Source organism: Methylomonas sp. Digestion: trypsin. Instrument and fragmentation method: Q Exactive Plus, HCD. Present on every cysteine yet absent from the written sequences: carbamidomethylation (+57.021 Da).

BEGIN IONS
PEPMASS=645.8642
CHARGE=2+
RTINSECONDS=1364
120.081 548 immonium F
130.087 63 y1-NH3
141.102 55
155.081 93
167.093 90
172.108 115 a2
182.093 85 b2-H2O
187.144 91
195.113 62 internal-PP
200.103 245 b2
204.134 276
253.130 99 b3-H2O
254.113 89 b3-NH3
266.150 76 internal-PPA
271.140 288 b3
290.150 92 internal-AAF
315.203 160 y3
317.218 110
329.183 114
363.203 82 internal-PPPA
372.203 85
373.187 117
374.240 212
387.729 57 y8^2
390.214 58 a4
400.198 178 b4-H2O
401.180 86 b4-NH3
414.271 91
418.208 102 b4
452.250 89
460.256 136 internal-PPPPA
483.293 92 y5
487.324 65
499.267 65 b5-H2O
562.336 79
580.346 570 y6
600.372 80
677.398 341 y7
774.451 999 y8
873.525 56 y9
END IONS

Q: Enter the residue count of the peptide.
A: It has 13 residues.

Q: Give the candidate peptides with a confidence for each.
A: QAAFVPPPPAPAK 99%

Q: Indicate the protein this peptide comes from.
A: Copper oxidase (A1507_12935, A0A177NCH8, Methylomonas koyamae), residues 517 to 529; the same sequence is also encoded elsewhere (other genes: 1).

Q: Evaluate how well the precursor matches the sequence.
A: Error +0.5 ppm vs. calculated m/z 645.8639.

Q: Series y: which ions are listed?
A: y3, y5, y6, y7, y8 and y9.